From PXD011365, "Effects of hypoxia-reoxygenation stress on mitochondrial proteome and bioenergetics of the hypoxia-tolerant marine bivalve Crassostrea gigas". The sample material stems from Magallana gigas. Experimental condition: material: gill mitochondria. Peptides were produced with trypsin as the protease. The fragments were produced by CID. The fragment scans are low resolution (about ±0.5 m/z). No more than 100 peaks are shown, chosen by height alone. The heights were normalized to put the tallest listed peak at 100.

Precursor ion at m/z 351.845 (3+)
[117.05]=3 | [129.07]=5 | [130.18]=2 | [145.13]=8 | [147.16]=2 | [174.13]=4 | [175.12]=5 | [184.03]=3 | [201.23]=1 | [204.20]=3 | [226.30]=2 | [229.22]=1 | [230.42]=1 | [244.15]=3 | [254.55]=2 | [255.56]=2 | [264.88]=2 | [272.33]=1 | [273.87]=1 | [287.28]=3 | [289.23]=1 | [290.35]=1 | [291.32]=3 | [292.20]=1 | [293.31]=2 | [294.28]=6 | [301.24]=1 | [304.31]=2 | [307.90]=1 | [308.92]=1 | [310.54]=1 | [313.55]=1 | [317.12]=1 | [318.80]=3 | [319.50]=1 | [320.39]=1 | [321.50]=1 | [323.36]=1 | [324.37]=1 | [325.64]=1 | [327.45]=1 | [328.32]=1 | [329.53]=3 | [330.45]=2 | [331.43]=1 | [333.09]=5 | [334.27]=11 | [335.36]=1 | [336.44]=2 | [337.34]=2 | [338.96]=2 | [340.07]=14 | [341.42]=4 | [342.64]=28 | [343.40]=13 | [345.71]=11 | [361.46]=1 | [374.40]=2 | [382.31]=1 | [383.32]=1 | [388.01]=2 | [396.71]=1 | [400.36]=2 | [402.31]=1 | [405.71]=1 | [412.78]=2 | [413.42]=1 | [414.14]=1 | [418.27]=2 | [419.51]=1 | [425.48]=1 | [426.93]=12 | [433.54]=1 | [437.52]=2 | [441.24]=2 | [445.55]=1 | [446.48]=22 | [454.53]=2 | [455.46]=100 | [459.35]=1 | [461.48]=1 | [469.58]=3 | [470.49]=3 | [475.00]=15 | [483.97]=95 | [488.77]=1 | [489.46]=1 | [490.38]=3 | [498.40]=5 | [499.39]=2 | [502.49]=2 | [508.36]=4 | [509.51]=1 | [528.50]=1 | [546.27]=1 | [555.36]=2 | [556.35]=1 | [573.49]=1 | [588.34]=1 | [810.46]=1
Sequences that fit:
- SGGSEKYTPK, confident
Elemental formula: C45H72N12O17 | Calculated monoisotopic mass: 1052.5138 Da | Observed mass: 1052.513 Da
Fragment matches: y8^2+ (455.46); y9^2+ (483.97); y8-H2O^2+ (446.48); y9-H2O^2+ (475.00); y7^2+ (426.93); b2 (145.13); y1-H2O (129.07); a3 (174.13); y4 (508.36); y2 (244.15); y5^2+ (318.80); y4-H2O (490.38); a2 (117.05); y1 (147.16); b9^2+ (454.53); y4 isotope (509.51)